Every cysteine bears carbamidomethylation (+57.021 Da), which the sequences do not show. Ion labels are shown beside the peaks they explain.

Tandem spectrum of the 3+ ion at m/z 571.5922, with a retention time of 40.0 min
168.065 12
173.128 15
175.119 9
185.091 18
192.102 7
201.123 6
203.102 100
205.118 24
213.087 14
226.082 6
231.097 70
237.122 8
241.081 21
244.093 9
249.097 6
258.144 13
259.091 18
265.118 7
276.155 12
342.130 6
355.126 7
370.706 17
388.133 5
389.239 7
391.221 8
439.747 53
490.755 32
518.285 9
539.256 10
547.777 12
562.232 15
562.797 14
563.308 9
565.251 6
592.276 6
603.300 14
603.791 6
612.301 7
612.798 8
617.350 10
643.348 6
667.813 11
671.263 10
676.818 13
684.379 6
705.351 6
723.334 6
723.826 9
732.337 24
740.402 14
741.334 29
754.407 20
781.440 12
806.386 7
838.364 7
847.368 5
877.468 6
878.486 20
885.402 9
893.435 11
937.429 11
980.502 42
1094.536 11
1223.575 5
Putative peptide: none found
Precursor neutral mass: 1711.755 Da

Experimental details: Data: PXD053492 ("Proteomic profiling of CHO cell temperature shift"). The sample material stems from Cricetulus griseus. Proteins were digested with trypsin. Acquisition: HCD on Orbitrap Eclipse.